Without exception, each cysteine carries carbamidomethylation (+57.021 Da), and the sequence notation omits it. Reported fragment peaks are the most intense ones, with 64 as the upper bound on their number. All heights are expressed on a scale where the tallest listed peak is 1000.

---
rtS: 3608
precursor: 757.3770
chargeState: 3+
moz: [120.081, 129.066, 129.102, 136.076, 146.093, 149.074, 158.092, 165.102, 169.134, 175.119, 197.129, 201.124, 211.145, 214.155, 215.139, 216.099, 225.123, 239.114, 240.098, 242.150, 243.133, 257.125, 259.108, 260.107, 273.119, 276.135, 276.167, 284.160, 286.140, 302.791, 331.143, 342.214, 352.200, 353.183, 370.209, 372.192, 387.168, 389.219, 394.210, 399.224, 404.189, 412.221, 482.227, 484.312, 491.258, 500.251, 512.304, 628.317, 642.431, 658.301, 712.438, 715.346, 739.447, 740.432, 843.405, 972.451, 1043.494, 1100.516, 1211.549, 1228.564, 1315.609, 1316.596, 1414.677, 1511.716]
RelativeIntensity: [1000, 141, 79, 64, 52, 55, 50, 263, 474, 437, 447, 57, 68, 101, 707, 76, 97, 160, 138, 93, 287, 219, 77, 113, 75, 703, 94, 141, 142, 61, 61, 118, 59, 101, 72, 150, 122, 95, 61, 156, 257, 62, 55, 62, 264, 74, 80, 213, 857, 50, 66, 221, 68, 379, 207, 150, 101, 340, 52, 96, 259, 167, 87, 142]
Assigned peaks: 175.12: y1 +R, 276.17: y2 +T, 491.26: y4 +SQ, 628.32: y5 +H, 715.35: y6 +S, 843.41: y7 +Q, 972.45: y8 +E, 1043.49: y9 +A, 1100.52: y10 +G, 1228.56: y11 +Q, 1315.61: y12 +S, 658.30: y12++, 1414.68: y13 +V, 1511.72: y14 +P, 243.13: b2 +EI, 158.09: y1-NH3, 1211.55: y11-NH3, 225.12: b2-H2O, 372.19: b3-H2O, 500.25: b4-H2O, 215.14: a2, 129.07: GA internal, 169.13: PV-CO internal, 197.13: PV internal, 211.15: LP internal, 214.16: QL-CO internal, 216.10: SQ internal, 242.15: QL internal, 257.13: QQ internal, 273.12: SQG internal, 276.14: FQ internal, 284.16: PVS internal, 370.21: QQL internal, 389.22: IFQ internal, 412.22: PVSQ internal, 120.08: imm. F
Sequence: EIFQQLPVSQGAEQSHSQTR
Match confidence: 99%
Next best: none
Modifications: none
Formula: C96H152N30O34
Monoisotopic mass: 2269.1087 Da
Precursor mass error: +0.2 ppm
Share of listed intensity explained: 67%
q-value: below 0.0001
Observed mass: 2269.109 Da
Order taken from the database: E1-I2, F3-L6, S17-Q18

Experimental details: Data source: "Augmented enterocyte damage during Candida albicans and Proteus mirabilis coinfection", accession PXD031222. The study's record names Candida albicans and Proteus mirabilis HI4320. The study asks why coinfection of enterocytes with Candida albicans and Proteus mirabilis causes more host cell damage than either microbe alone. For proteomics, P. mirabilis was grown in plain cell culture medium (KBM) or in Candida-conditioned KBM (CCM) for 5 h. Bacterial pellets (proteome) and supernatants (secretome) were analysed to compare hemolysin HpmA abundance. Recorded for this sample: strain: HI4320; medium: KBM cell culture medium; treatment: none (unconditioned medium); time: 5 h. The digesting enzyme was trypsin. Note that the instrument was Q Exactive HF.